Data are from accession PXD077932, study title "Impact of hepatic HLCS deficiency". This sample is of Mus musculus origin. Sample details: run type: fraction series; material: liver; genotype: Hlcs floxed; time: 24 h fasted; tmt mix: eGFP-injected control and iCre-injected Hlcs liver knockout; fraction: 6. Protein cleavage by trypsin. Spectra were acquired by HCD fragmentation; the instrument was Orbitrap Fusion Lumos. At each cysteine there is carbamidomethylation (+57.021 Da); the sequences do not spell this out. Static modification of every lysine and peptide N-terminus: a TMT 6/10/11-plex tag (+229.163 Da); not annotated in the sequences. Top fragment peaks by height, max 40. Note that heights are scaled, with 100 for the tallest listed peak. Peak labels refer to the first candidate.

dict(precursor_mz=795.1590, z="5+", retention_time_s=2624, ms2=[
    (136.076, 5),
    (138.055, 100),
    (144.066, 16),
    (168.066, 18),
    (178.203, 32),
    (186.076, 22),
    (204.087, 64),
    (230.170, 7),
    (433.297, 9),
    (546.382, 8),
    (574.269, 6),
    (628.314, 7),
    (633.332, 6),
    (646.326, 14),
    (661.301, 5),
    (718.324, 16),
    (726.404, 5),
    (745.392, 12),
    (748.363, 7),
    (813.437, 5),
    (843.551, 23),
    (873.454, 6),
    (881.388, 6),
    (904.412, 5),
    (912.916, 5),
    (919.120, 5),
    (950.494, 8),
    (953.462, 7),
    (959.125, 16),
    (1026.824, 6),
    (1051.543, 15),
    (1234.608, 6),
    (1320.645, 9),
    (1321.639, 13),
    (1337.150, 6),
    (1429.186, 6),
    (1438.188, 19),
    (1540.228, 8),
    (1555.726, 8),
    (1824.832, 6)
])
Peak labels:
138.055  HexNAc fragment
204.087  HexNAc
186.076  HexNAc-H2O
1438.188  Y1++
168.066  HexNAc-2H2O
959.125  Y1+++
144.066  HexNAc fragment
1051.543  b7
1321.639  b10 iso1
1320.645  b10
950.494  b6
230.170  whole tag
1026.824  Y2+++
813.437  b5
726.404  b4
Match: FTFTSHTPGDHQICLHSN(+1298.48)STR picked at isotope +1
Confidence in the match: 0.90
Lower-ranked matches: n/a
Calculated mass: 3969.7524 Da
Explained intensity: 59%
Cleavages seen: 5 of 20
Species: Mus musculus
Neutral mass: 3970.759 Da (M+1 peak)
Residues whose order the peaks leave open: F1-T4, P8-D10, H11-R21